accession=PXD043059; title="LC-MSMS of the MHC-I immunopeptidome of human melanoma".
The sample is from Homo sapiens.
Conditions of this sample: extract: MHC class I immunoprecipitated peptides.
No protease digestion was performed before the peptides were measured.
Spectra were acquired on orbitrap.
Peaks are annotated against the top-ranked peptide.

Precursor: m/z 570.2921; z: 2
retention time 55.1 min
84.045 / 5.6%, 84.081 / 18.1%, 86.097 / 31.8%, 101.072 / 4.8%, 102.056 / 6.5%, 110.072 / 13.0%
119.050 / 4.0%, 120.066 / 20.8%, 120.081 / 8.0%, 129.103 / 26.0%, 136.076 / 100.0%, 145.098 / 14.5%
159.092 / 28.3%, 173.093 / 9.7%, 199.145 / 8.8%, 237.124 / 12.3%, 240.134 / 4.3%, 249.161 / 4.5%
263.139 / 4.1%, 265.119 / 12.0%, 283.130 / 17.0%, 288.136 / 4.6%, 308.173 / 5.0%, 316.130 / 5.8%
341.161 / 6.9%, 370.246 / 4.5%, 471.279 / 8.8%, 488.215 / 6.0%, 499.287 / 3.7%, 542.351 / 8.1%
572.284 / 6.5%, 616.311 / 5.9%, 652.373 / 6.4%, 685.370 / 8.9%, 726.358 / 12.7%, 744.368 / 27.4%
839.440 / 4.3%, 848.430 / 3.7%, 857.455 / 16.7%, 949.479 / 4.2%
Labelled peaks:
- 120.066: y1 +T
- 283.130: y2 +Y
- 652.373: y5 +KQI
- 173.093: b2 +AT
- 488.215: b4 +WE
- 616.311: b5 +K
- 744.368: b6 +Q
- 857.455: b7 +I
- 102.056: y1-H2O
- 265.119: y2-H2O
- 949.479: y7-H2O
- 341.161: b3-H2O
- 726.358: b6-H2O
- 839.440: b7-H2O
- 145.098: a2
- 288.136: int(TW)
- 316.130: int(WE)
- 370.246: int(KQI)
- 499.287: int(EKQI)
- 572.284: int(WEKQ)
- 84.045: E-H2O immonium
- 84.081: K-NH3 immonium
- 86.097: L/I immonium
- 101.072: Q immonium
- 136.076: Y immonium
- 159.092: W immonium
First choice: ATWEKQIYT, probability 99%
Chemical formula: C53H78N12O16
Calculated mass: 1138.5659 Da
Precursor error: +3.3 ppm
Explained intensity: 76%
Bonds covered: 6 of 8
Taxon: Homo sapiens
Order not shown by the fragments: A1-T2, W3-E4